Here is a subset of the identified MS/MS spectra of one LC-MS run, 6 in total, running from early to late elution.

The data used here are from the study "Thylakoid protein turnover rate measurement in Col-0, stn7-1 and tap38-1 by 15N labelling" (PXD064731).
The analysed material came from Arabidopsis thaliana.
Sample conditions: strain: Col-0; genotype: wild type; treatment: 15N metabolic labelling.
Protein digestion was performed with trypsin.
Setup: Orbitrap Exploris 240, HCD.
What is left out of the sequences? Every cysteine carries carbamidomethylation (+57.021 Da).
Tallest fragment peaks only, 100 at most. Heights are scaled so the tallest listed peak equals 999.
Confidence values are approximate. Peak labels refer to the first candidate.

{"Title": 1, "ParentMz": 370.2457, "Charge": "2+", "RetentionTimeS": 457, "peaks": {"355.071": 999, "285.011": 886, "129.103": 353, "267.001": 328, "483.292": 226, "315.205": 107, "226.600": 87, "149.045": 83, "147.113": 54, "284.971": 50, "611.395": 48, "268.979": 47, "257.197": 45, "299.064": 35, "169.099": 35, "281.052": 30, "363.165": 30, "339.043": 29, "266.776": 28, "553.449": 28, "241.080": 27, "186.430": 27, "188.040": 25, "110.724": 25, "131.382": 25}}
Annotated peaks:
y1	147.113
y3	315.205
y5	483.292
y6	611.395
b2	257.197
y1-18	129.103
Candidates, best first:
- KKPAPAK (90%)
Molecular formula: C34H62N10O8
Monoisotopic mass: 738.4752 Da
Precursor error: +2.2 ppm
Explained intensity: 23%
Cleavages seen: 4 of 6
Order not shown by the fragments: P3-A4, P5-A6

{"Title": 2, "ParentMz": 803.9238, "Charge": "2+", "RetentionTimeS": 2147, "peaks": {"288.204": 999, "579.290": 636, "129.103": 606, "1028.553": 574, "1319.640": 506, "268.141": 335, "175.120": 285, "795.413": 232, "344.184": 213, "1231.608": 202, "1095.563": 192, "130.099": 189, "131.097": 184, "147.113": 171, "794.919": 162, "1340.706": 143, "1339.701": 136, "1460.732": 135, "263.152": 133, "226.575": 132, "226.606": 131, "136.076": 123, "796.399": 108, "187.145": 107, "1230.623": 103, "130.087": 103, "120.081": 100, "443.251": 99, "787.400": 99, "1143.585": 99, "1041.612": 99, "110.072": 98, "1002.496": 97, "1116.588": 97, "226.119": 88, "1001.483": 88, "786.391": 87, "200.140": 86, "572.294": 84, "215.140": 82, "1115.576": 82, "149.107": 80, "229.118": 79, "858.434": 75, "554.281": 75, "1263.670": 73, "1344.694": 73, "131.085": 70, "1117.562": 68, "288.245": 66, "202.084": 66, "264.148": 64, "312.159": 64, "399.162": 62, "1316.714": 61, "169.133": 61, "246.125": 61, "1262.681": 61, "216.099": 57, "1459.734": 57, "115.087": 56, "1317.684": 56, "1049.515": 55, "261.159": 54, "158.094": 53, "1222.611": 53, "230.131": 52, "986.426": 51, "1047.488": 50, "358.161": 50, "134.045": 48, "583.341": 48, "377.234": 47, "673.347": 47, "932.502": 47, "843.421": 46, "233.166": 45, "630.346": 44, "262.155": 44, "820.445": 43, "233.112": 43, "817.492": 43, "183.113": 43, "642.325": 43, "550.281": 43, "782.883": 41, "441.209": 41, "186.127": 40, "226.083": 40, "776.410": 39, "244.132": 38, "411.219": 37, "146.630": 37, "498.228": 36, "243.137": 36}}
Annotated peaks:
y1	175.120
y2	288.204
y10	1028.553
y11	1143.585
y11^2	572.294
y13	1339.701
b2	268.141
b5	579.290
b13	1319.640
y1-17	158.094
y5-17	642.325
precursor-18^2	794.919
precursor-17^2	795.413
internal PVD	312.159
y13 M+1	1340.706
Candidates, best first:
- [Gln->pyro-Glu]-QRPVDGLAGAQQDLR (99%)
Molecular formula: C67H111N23O23
Monoisotopic mass: 1605.8223 Da
Precursor error: +6.7 ppm
Explained intensity: 39%
Cleavages seen: 5 of 14
Order not shown by the fragments: Q1-R2, P3-V4, G6-D13

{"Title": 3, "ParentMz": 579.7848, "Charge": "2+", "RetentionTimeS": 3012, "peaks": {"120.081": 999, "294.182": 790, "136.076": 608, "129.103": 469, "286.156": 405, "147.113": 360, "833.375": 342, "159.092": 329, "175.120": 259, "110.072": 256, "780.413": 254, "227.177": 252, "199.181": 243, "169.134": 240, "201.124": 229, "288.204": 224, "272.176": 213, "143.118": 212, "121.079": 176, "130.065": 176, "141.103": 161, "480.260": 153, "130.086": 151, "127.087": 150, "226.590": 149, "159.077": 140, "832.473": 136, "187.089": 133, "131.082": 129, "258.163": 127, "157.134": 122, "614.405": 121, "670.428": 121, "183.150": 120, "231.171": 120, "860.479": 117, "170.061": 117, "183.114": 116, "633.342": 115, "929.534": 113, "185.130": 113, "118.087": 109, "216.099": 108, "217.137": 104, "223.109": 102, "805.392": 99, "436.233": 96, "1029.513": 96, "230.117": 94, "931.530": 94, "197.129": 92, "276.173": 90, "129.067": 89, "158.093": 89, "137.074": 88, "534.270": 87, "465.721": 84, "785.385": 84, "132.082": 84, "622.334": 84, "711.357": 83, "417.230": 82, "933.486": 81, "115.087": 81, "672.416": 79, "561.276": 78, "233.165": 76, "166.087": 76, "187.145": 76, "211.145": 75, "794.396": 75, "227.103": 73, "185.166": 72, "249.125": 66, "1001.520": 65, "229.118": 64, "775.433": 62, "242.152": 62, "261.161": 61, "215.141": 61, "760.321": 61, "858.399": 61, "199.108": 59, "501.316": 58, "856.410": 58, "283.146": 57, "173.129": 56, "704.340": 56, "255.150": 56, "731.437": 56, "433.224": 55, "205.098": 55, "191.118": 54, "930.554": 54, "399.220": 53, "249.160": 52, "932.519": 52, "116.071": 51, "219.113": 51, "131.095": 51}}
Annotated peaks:
y1	175.120
y2	288.204
y4	534.270
y5	633.342
y6	780.413
b2	129.067
b3	216.099
y1-17	158.093
F immonium	120.081
Y immonium	136.076
Candidates, best first:
- GASYFVMDLR (99%)
Molecular formula: C52H79N13O15S
Monoisotopic mass: 1157.5539 Da
Precursor error: +1.0 ppm
Explained intensity: 20%
Cleavages seen: 7 of 9
Order not shown by the fragments: G1-A2, M7-D8

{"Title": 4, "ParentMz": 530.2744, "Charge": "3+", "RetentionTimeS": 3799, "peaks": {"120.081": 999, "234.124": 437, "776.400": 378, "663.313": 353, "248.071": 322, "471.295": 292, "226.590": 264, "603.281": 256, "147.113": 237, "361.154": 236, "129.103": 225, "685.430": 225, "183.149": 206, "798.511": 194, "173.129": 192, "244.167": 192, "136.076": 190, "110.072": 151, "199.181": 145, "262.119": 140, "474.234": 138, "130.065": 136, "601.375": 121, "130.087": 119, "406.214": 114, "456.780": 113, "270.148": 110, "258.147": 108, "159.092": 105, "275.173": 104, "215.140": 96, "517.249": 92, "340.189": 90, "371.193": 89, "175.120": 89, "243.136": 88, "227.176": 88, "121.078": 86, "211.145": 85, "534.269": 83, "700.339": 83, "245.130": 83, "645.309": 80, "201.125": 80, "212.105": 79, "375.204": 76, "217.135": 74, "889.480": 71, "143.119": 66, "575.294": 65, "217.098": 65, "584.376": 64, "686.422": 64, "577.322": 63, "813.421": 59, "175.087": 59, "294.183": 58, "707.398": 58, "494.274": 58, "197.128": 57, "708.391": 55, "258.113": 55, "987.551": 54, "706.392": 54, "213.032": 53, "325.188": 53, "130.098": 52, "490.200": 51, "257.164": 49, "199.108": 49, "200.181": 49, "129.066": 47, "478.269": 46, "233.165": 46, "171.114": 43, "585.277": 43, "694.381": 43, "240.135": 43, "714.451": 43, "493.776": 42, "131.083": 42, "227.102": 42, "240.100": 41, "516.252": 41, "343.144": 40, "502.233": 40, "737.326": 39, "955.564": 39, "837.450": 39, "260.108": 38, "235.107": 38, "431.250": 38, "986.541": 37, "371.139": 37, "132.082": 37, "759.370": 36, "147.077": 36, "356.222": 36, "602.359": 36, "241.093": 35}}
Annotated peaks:
y1	147.113
y2	275.173
y3	406.214
y4	534.269
y5	663.313
y6	776.400
y7	889.480
y8	986.541
y8^2	493.776
b2	248.071
b3	361.154
b4	474.234
b5	603.281
b6	700.339
b7	813.421
y1-18	129.103
y1-17	130.087
y2-18	257.164
y2-17	258.147
y4-17	517.249
y5-18	645.309
y6-17	759.370
b3-18	343.144
b5-18	585.277
internal LEP	340.189
internal ILE	356.222
internal IEQ	371.193
internal IEQM	502.233
internal CILE	516.252
Candidates, best first:
- SCILEPLIEQMQK (99%)
Molecular formula: C68H117N17O22S2
Monoisotopic mass: 1587.8001 Da
Precursor error: +0.8 ppm
Explained intensity: 33%
Cleavages seen: 11 of 12
Order not shown by the fragments: S1-C2

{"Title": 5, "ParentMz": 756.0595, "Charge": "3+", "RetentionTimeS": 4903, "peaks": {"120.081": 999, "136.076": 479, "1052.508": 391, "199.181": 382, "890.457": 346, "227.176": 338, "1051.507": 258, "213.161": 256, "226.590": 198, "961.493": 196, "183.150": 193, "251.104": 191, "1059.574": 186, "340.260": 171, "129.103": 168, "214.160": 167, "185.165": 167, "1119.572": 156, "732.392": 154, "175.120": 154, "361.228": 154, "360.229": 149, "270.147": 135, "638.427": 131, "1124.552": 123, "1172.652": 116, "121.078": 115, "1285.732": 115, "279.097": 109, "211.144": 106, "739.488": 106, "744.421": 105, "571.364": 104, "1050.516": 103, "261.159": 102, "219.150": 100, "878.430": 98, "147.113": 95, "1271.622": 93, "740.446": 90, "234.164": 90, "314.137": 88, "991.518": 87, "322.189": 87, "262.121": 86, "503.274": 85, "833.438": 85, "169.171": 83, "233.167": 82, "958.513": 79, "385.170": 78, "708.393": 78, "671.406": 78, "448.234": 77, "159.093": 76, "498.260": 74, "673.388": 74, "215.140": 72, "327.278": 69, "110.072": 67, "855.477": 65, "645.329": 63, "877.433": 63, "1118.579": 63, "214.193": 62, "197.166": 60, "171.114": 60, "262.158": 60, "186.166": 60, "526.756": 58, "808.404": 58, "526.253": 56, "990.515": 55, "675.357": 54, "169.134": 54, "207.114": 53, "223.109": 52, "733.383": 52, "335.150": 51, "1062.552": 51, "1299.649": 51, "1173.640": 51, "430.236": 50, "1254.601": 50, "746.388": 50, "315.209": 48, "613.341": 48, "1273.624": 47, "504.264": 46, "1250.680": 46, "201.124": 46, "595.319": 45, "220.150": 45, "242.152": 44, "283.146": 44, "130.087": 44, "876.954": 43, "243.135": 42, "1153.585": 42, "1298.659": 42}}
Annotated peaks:
y1	175.120
y2	335.150
y3	448.234
y5	675.357
y6	732.392
y7	833.438
y8	890.457
y9	961.493
y10	1124.552
y11	1271.622
y11-17	1254.601
b3-18	270.147
internal PTD	314.137
internal PTDA	385.170
internal PTDAI	498.260
internal PTDAIF	645.329
F immonium	120.081
Y immonium	136.076
Candidates, best first:
- SSLPIPTDAIFYAGTGNLLCR (99%)
Molecular formula: C101H160N26O31S
Monoisotopic mass: 2265.1464 Da
Precursor error: +4.5 ppm
Explained intensity: 29%
Cleavages seen: 10 of 20
Order not shown by the fragments: S1-I10, N17-L18

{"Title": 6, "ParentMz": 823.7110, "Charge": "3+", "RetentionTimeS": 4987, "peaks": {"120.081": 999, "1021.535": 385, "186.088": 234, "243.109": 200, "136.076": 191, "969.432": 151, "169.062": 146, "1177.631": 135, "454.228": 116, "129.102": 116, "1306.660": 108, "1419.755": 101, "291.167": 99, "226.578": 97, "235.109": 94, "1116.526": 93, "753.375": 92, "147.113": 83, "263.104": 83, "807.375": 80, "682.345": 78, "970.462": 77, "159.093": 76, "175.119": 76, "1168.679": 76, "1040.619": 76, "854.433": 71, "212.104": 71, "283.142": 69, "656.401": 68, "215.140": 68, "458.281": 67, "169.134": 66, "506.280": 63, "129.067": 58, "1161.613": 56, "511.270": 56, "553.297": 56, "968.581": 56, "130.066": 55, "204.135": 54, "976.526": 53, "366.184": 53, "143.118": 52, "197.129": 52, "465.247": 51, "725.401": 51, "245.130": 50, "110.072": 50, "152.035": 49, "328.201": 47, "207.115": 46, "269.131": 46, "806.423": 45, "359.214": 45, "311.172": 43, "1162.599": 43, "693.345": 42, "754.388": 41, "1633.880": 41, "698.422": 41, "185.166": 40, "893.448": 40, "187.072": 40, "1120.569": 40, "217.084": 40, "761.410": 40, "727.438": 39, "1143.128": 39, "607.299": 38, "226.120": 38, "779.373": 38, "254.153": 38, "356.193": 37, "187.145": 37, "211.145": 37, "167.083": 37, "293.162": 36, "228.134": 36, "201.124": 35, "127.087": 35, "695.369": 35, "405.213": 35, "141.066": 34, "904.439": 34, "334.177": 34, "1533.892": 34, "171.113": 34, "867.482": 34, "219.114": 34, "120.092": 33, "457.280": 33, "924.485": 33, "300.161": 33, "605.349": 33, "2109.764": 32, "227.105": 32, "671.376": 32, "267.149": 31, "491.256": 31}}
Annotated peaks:
y1	147.113
y3	291.167
y4	454.228
y5	553.297
y6	682.345
y7	753.375
y8	854.433
y10	1116.526
b2	129.067
y1-18	129.102
F immonium	120.081
Y immonium	136.076
Candidates, best first:
- GAFDTSLDNGIDFFDTAEVYGSK (90%)
Molecular formula: C110H157N25O40
Monoisotopic mass: 2468.1020 Da
Precursor error: +3.7 ppm
Explained intensity: 28%
Cleavages seen: 9 of 22
Order not shown by the fragments: G1-A2, F3-F13, F14-D15, G21-S22